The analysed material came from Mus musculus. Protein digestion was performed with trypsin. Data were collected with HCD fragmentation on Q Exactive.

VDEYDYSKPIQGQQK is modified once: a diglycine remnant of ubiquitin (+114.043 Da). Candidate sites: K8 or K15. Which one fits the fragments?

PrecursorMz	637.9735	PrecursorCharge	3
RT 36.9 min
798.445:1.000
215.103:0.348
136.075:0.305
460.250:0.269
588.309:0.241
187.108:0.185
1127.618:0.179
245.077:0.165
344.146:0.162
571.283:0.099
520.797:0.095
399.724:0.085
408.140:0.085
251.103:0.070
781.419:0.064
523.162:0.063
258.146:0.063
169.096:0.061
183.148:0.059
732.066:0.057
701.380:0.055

y4 at 460.250, y5 at 588.309 and y7 at 798.445 will fit K8 but will not fit K15. So it is K8: VDEYDYSK[GG]PIQGQQK.

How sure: 0.99
Explained peaks: 460.250 is y4, 588.309 is y5, 798.445 is y7, 399.724 is y7 2+, 520.797 is y8 2+, 1127.618 is y9, 215.103 is b2, 344.146 is b3, 258.146 is y2-NH3, 571.283 is y5-NH3, 781.419 is y7-NH3, 187.108 is a2, 245.077 is internal DE, 251.103 is internal YS, 408.140 is internal DEY, 136.075 is Imm-Y